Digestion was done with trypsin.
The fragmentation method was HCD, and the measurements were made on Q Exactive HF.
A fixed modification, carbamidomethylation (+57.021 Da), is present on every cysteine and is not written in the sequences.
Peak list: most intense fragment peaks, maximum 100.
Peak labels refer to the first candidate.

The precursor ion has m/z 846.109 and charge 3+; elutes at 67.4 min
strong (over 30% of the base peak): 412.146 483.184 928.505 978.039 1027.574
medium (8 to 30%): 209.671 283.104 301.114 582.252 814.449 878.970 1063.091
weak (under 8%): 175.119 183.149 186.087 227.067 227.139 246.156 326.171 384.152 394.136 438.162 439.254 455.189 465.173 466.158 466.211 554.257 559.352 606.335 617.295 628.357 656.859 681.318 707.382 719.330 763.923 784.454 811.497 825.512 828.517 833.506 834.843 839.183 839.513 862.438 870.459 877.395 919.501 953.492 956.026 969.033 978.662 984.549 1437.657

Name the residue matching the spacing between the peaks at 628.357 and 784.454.
The separation is 156.097, consistent with arginine (R) at residue mass 156.101.

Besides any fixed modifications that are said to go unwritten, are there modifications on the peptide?
Yep: cyclisation to pyroglutamate on the N-terminus.

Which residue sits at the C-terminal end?
R (arginine).

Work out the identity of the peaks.
175.119 [y1], 628.357 [y5], 784.454 [y6], 606.335 [y10(2+)], 656.859 [y11(2+)], 707.382 [y12(2+)], 763.923 [y13(2+)], 814.449 [y14(2+)], 878.970 [y15(2+)], 928.505 [y16(2+)], 978.039 [y17(2+)], 1027.574 [y18(2+)], 1063.091 [y19(2+)], 227.067 [b2], 412.146 [b4], 483.184 [b5], 582.252 [b6], 681.318 [b7], 953.492 [y8-NH3], 870.459 [y15-NH3(2+)], 919.501 [y16-H2O(2+)], 969.033 [y17-H2O(2+)], 394.136 [b4-H2O], 465.173 [b5-H2O], 466.158 [b5-NH3], 384.152 [a4], 455.189 [a5], 554.257 [a6], 186.087 [GQ internal], 301.114 [DGQ internal]

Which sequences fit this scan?
(-17.03)-QDGQAVVVETLTTIQGERPWLGR - 99%

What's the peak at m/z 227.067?
The m/z 227.067 peak is b2, meaning the first 2 residues (QD), charge 1+.

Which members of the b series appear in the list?
b2, b4, b5, b6 and b7.

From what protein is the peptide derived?
Slr2144 protein (slr2144, P73681), residues 146 to 168.

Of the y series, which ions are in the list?
y1, y5, y6, y10, y11, y12, y13, y14, y15, y16, y17, y18 and y19.